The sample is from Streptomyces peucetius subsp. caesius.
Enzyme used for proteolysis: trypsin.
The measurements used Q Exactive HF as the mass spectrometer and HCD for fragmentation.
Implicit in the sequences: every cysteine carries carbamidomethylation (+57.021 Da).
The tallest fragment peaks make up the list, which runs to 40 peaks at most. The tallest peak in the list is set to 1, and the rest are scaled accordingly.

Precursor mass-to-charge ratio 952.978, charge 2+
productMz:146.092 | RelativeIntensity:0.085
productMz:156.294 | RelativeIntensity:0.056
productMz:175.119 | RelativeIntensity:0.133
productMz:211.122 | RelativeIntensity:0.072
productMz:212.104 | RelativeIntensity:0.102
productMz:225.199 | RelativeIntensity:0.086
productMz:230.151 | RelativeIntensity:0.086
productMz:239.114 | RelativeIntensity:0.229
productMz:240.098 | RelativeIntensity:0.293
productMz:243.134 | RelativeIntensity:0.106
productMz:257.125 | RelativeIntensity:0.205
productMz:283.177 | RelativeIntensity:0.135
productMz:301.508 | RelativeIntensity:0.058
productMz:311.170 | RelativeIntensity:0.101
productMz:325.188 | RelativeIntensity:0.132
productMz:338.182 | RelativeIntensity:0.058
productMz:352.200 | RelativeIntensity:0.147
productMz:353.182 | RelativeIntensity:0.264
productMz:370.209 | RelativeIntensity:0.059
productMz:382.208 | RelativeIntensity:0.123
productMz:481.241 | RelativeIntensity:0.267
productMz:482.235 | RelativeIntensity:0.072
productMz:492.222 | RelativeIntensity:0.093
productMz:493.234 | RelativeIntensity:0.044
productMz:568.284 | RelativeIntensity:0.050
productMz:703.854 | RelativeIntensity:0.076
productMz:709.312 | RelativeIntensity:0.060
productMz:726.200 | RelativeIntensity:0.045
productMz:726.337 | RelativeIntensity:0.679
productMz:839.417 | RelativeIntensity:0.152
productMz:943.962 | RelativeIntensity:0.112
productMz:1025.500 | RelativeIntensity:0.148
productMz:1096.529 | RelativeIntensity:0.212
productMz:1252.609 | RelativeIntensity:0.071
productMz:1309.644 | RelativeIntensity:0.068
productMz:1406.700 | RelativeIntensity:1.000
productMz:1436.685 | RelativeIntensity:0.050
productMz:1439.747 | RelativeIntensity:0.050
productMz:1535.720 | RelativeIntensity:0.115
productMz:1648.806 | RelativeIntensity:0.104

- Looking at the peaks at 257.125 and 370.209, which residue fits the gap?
  A gap of 113.084 fits leucine or isoleucine (L/I), residue mass 113.084.

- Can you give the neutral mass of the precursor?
  Computed: 1903.941 Da. Method: (m/z − 1.00728) × 2.

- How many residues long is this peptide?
  A total of 17 residues.

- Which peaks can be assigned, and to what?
  175.119 y1 +R, 492.222 y4 +GME, 726.337 y6 +PH, 839.417 y7 +L, 1025.500 y8 +W, 1096.529 y9 +A, 1252.609 y11 +GV, 1309.644 y12 +G, 1406.700 y13 +P, 703.854 y13^2, 1535.720 y14 +E, 1648.806 y15 +L, 257.125 b2 +QQ, 370.209 b3 +L, 709.312 y6-17, 239.114 b2-18, 240.098 b2-17, 352.200 b3-18, 353.182 b3-17, 481.241 b4-18, 943.962 parent-18^2, 212.104 int. PGG, 243.134 int. LE, 311.170 int. PGGV, 382.208 int. PGGVA, 568.284 int. PGGVAW

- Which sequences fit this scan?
  QQLEPGGVAWLPHGMER
Confidence: 0.99

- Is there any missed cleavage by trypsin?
  No missed cleavages.

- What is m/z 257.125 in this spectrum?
  m/z 257.125: b2, the first 2 residues (QQ), charge 1+.

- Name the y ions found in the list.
  y1, y4, y6, y7, y8, y9, y11, y12, y13, y14 and y15.

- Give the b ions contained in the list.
  b2 and b3.